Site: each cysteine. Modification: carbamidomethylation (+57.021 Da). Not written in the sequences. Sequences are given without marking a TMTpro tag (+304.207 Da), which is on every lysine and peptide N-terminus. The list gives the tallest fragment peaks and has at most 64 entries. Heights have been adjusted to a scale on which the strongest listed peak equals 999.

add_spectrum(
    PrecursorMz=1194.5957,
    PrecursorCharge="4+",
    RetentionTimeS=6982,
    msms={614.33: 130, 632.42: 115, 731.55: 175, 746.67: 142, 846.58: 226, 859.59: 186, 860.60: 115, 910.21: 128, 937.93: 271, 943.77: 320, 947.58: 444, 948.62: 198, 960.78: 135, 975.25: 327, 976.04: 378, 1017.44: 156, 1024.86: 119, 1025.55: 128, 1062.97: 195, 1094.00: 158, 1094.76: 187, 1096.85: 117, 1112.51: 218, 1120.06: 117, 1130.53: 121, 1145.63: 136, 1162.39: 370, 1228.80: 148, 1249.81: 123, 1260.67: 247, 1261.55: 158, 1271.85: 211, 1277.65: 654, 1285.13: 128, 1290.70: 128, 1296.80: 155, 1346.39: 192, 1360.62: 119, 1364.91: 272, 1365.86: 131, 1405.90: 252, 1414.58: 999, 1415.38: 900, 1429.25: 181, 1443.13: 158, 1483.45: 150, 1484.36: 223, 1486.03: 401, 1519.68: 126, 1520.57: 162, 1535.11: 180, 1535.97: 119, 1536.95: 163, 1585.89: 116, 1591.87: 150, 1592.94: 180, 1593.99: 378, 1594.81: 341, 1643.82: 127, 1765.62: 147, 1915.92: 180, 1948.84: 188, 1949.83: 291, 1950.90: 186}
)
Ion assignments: 1017.44 [y7], 1145.63 [y8], 1260.67 [y9], 1948.84 [y15], 975.25 [y15++], 632.42 [b3], 731.55 [b4], 846.58 [b5], 947.58 [b6], 1414.58 [b20++], 1519.68 [b22++], 910.21 [b15++ or y18+++], 1024.86 [y21+++ or b17++], 948.62 [b6 13C], 1261.55 [y9 13C]
Proposed sequence: LTIVDTPGFGDAVNNTECWKPITDYVDQQFEQYFR (90%)
Chemical formula: C204[13C]14H322N48[15N]4O66S
Mass error: +0.6 ppm
Explained intensity: 26%
Cleavages seen: 9 of 34
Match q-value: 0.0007
Protein: Septin-5 (SEPTIN5, Q99719)
Species: Homo sapiens
Precursor neutral mass: 4774.354 Da
Order not fixed by the main ion series: L1-I3, P7-K20, P21-I22, T23-V26, Q29-R35

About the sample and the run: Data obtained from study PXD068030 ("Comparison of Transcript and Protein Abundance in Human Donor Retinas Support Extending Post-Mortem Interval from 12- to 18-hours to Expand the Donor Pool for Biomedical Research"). The origin of the sample is Homo sapiens. The sample: material: retina (macular punch inferior to fovea); mixed in multiplex: post-mortem interval 12 h and 18 h, 7 donors; fraction: high pH fraction 31% acetonitrile. Peptides were generated by digestion with trypsin. Mass spectrometer: Orbitrap Eclipse. Fragmentation method: CID. Low-resolution MS/MS; allow 0.5 m/z on fragment masses.